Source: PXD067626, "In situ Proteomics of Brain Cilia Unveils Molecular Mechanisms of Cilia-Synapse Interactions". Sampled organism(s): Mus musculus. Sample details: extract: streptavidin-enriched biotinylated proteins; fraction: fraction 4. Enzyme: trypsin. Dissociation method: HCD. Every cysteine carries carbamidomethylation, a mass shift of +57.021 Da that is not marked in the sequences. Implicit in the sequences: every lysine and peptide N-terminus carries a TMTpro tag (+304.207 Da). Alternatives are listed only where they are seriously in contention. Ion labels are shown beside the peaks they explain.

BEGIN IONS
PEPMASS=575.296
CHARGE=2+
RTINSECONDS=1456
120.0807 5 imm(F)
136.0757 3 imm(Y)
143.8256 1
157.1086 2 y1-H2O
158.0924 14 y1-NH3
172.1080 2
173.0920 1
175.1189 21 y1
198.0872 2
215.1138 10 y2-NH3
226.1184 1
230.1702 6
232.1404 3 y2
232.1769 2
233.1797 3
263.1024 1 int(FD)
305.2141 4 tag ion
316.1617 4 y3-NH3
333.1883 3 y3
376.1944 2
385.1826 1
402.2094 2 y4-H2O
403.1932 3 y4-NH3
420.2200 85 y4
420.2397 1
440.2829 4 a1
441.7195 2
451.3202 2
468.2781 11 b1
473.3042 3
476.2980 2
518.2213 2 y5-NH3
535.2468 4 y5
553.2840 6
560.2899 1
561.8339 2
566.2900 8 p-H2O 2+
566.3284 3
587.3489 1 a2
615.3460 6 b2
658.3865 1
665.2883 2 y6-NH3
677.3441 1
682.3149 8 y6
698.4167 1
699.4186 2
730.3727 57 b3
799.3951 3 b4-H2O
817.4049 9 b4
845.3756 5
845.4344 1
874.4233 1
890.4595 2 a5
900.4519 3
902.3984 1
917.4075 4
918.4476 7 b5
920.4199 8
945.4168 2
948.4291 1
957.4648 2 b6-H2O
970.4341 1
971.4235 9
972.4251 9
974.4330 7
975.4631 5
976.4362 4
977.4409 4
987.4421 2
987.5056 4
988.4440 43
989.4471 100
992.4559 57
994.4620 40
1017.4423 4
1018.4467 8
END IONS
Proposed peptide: YFDSTGR (99%)
Formula: C45[13C]7H77N11[15N]2O16
Theoretical neutral mass: 1148.5787 Da
Matched intensity: 43%
Cleavages seen: 6 of 6
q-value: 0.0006
Protein match: Glutathione S-transferase LANCL1 (Lancl1, O89112)
Taxon: Mus musculus
Measured neutral mass: 1148.577 Da
Specificity: one end was not made by the enzyme
Residues whose order the peaks leave open: none